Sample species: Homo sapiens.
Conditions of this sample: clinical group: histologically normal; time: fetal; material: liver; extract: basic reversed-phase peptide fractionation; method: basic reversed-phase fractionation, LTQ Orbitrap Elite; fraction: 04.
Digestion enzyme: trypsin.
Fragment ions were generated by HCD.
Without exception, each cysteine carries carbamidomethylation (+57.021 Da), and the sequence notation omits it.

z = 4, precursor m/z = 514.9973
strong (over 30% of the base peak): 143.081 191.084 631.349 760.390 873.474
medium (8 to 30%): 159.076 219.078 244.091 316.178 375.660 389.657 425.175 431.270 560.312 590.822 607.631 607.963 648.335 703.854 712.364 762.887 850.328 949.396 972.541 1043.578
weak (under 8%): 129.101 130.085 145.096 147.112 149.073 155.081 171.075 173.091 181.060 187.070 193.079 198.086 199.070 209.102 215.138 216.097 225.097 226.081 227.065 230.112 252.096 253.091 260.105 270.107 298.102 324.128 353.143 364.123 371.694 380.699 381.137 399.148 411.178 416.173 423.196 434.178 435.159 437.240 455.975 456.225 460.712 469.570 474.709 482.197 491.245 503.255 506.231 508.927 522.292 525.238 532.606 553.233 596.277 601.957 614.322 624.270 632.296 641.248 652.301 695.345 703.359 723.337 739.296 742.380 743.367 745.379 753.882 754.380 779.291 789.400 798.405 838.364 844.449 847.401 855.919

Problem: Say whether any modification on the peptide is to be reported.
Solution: The answer is no.

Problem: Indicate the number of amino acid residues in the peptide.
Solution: Length: 18 residues.

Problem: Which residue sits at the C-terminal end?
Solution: Lysine, i.e. K.

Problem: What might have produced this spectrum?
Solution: SMQDATQDHAVLEAERQK, 0.99

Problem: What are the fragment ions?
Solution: 129.101 (y(1)-H2O), 130.085 (y(1)-NH3), 145.096 (internal AT-CO), 147.112 (y(1)), 155.081 (internal AT-H2O), 159.076 (internal DA-CO), 173.091 (internal AT), 187.070 (internal DA), 191.084 (a(2)), 209.102 (internal HA), 216.097 (internal QD-CO), 219.078 (b(2)), 225.097 (internal DH-CO), 230.112 (internal TQ), 244.091 (internal QD), 253.091 (internal DH), 260.105 (internal MQ), 316.178 (y(5)++), 324.128 (internal DHA), 371.694 (y(6)-H2O++), 380.699 (y(6)++), 416.173 (internal QDAT), 423.196 (internal DHAV), 431.270 (y(3)), 437.240 (y(7)++), 482.197 (internal TQDH), 508.927 (y(13)+++), 522.292 (y(9)++), 532.606 (y(14)+++), 560.312 (y(4)), 590.822 (y(10)++), 614.322 (y(5)-NH3), 631.349 (y(5)), 648.335 (y(11)++), 703.359 (y(12)-H2O++), 703.854 (y(12)-NH3++), 712.364 (y(12)++), 742.380 (y(6)-H2O), 743.367 (y(6)-NH3), 753.882 (y(13)-H2O++), 754.380 (y(13)-NH3++), 760.390 (y(6)), 762.887 (y(13)++), 789.400 (y(14)-H2O++), 798.405 (y(14)++), 847.401 (y(15)-NH3++), 855.919 (y(15)++), 873.474 (y(7)), 972.541 (y(8)), 1043.578 (y(9))